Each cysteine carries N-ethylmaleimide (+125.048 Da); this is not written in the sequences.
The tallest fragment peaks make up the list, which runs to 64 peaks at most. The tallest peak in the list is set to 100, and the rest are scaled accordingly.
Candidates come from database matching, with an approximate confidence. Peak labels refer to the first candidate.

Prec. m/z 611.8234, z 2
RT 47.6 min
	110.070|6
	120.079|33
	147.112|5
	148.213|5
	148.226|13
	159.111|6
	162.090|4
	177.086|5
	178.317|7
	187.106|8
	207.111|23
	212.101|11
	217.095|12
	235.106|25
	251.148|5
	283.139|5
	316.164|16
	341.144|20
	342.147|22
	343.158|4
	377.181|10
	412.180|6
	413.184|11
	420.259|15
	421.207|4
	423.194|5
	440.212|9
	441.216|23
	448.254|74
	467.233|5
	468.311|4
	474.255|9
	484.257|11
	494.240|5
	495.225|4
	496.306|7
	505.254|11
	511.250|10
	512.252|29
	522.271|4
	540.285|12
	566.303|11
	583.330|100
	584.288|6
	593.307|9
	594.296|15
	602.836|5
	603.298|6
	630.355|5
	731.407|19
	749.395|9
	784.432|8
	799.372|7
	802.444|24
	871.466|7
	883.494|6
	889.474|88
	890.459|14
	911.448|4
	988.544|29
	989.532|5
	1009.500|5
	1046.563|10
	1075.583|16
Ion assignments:
177.086  y2 +AS
474.255  y5 +PSL
630.355  y6 +R
731.407  y7 +T
802.444  y8 +A
889.474  y9 +S
988.544  y10 +V
1075.583  y11 +S
235.106  b2 +FS
421.207  b4 +VS
749.395  b7 +ATR
1046.563  b10 +PSL
784.432  y8-H2O
871.466  y9-H2O
217.095  b2-H2O
316.164  b3-H2O
207.111  a2
120.079  Imm-F
Candidates:
1. FSVSATRPSLAS [0.99]
Modifications: none; Bonds covered: 8 of 11; Observed mass: 1221.632 Da; Residues whose order the peaks leave open: P8-L10, A11-S12

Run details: The study covers Yarrowia lipolytica and Rhodotorula toruloides. The sample: strain: IFO0880; material: cells; method: label-free data-dependent acquisition, Orbitrap Fusion Lumos. Digestion protease: trypsin. The method of fragmentation was HCD.